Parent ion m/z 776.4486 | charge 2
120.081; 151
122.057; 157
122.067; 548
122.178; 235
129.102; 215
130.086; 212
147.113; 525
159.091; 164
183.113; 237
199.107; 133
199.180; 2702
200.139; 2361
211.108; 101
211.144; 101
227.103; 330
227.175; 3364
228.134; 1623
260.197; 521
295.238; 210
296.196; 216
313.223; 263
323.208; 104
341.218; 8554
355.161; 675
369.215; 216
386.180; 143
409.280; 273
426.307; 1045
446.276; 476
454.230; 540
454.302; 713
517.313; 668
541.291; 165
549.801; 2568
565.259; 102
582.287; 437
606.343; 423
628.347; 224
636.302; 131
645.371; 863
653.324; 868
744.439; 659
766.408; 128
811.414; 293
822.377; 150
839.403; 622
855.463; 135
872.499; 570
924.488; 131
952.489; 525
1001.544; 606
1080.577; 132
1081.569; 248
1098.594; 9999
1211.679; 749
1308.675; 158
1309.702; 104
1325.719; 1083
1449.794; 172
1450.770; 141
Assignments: 1098.594 is y9, 341.218 is b3, 227.175 is b2, 199.180 is a2, 549.801 is y9 2+, 200.139 is int(LN-CO), 228.134 is int(LN), 1325.719 is y11, 426.307 is a4, 653.324 is int(PEQVQA), 645.371 is y5, 1211.679 is y10, 454.302 is b4, 355.161 is int(PEQ), 517.313 is y4, 744.439 is y6, 1001.544 is y8, 872.499 is y7, 454.230 is int(NLPE), 147.113 is y1, 260.197 is y2, 446.276 is y3, 582.287 is int(PEQVQ), 606.343 is y10 2+, 227.103 is int(PE), 313.223 is a3, 1081.569 is y9-NH3, 628.347 is y5-NH3, 129.102 is y1-H2O, 130.086 is y1-NH3, 541.291 is y9-NH3 2+, 159.091 is immonium W, 386.180 is int(QAW), 199.107 is int(PE-CO), 1080.577 is y9-H2O, 323.208 is b3-H2O, 211.144 is int(LP)
Putative IDs:
#1 LLNLPEQVQAWLK: secure, 99%
Modifications: none; Monoisotopic mass: 1550.8821 Da; Precursor mass error: +0.4 ppm; Backbone bonds with an ion: 11 of 12; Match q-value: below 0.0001; Protein match: ParB-like partition protein (Pden_0007, A1AXY0); Taxon: Paracoccus denitrificans; Neutral mass: 1550.883 Da; Residues the ladder does not order: none

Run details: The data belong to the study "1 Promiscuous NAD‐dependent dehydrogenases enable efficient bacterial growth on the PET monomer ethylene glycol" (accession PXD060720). The sample is from Paracoccus denitrificans SD1. The digest was prepared with trypsin. Instrument used: Orbitrap Exploris 480. Fragmentation used: HCD.